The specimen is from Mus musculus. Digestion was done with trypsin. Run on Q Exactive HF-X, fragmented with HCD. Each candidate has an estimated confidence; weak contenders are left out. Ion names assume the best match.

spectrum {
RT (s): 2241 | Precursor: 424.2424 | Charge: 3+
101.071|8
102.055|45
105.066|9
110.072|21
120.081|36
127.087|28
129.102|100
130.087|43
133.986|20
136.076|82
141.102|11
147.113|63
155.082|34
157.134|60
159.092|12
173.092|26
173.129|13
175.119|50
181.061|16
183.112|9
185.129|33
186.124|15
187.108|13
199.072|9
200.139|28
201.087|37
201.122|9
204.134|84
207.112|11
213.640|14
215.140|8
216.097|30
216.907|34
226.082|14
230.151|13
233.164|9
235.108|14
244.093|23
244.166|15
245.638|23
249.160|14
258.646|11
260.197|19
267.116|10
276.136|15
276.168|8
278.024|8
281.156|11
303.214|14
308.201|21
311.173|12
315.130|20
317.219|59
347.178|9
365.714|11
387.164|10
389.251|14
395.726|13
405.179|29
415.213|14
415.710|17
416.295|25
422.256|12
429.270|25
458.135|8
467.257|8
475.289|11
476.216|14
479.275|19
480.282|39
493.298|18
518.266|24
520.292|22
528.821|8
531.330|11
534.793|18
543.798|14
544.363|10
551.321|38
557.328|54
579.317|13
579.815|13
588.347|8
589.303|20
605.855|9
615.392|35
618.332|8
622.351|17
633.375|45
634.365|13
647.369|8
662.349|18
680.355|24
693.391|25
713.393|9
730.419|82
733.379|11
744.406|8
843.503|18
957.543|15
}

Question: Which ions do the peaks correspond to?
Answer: 175.119: y1, 303.214: y2, 416.295: y3, 544.363: y4, 615.392: y5, 308.201: y5^2, 730.419: y6, 365.714: y6^2, 843.503: y7, 422.256: y7^2, 957.543: y8, 479.275: y8^2, 543.798: y9^2, 579.317: y10^2, 185.129: b2, 200.139: y3-NH3^2, 713.393: y6-NH3, 534.793: y9-H2O^2, 157.134: a2, 315.130: int AEN, 101.071: Q immonium, 102.055: E immonium, 579.815: y10^2 13C

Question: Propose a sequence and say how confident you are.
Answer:
#1 LAENIDAQLKR	99%
Likely interfering peptide: M[+15.9949]KEIAEAYLGK/3 at m/z 423.56, with 147.113: y1, 204.134: y2, 276.136: b2, 317.219: y3, 405.179: b3, 480.282: y4, 518.266: b4, 551.321: y5, 589.303: b5